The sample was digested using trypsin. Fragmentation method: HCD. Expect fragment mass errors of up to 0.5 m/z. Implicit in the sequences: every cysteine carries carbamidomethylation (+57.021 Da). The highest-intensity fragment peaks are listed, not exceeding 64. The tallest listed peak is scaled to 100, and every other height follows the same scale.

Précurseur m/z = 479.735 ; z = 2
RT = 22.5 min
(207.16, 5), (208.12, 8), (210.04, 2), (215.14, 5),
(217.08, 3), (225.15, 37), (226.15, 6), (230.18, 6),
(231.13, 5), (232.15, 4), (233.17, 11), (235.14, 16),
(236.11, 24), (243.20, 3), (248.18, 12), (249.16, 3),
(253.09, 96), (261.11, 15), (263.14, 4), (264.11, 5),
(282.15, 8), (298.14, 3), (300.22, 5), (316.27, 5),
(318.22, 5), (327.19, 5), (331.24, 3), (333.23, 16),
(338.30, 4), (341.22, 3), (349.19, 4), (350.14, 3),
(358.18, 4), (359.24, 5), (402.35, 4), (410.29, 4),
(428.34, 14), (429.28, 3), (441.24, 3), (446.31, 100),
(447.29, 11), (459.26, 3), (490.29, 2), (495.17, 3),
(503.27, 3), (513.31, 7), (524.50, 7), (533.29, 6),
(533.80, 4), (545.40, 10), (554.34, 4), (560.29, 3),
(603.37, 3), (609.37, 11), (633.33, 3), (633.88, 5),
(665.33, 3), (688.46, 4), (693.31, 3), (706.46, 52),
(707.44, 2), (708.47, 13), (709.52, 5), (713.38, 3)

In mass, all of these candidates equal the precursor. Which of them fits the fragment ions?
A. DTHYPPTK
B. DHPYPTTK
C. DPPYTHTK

Candidate B. Compare the matched b and y ions: 2 for A, 8 for B and 2 for C.

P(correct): 99%
What each peak is: 248.18 y2; 349.19 y3; 446.31 y4; 609.37 y5; 706.46 y6; 253.09 b2; 513.31 b4; 230.18 y2-H2O; 331.24 y3-H2O; 428.34 y4-H2O; 235.14 b2-H2O; 236.11 b2-NH3; 693.31 b6-H2O; 225.15 a2; 447.29 y4 M+1; 707.44 y6 M+1